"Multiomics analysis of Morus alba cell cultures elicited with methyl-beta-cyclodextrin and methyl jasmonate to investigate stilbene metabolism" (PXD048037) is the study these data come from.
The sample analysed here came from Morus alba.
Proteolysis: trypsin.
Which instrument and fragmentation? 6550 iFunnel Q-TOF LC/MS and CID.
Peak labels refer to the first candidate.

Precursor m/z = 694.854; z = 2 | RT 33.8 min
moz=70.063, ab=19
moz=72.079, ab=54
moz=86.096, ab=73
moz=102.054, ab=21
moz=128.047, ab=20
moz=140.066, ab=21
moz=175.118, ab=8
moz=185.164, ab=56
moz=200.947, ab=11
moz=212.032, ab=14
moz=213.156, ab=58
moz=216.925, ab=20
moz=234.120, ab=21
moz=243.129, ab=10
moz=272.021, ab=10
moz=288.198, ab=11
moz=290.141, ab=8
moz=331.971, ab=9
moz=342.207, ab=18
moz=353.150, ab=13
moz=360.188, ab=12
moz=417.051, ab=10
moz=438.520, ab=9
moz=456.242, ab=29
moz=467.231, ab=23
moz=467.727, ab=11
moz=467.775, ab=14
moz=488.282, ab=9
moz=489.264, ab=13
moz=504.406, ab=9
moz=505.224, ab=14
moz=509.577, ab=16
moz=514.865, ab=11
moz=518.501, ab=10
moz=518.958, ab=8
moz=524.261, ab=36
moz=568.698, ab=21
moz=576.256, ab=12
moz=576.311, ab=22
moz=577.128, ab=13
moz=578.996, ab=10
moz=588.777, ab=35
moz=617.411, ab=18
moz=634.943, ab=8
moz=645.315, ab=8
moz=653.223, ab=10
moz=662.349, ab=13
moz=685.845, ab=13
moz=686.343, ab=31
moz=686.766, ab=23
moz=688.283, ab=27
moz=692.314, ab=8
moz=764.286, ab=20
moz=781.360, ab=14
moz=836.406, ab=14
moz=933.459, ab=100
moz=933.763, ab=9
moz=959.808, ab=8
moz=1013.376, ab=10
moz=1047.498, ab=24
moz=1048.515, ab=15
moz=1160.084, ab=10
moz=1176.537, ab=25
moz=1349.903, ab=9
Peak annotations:
- 175.118: y1
- 288.198: y2
- 488.282: y4
- 662.349: y6
- 836.406: y8
- 933.459: y9
- 467.231: y9 2+
- 1047.498: y10
- 524.261: y10 2+
- 1176.537: y11
- 588.777: y11 2+
- 645.315: y12 2+
- 213.156: b2
- 342.207: b3
- 456.242: b4
- 185.164: a2
- 685.845: prec-H2O 2+
- 686.343: prec-NH3 2+
- 70.063: P immonium
- 72.079: V immonium
- 86.096: L/I immonium
- 102.054: E immonium
Candidates, best first:
  VLENPSSSSEALR (very strong)
Modified residues: none
Elemental formula: C57H97N17O23
Share of listed intensity explained: 55%
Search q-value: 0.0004
Protein match: 26S proteasome non-ATPase regulatory subunit 11 (L484_020511, W9SB87)
Observed mass: 1387.693 Da
Order not shown by the fragments: E10-A11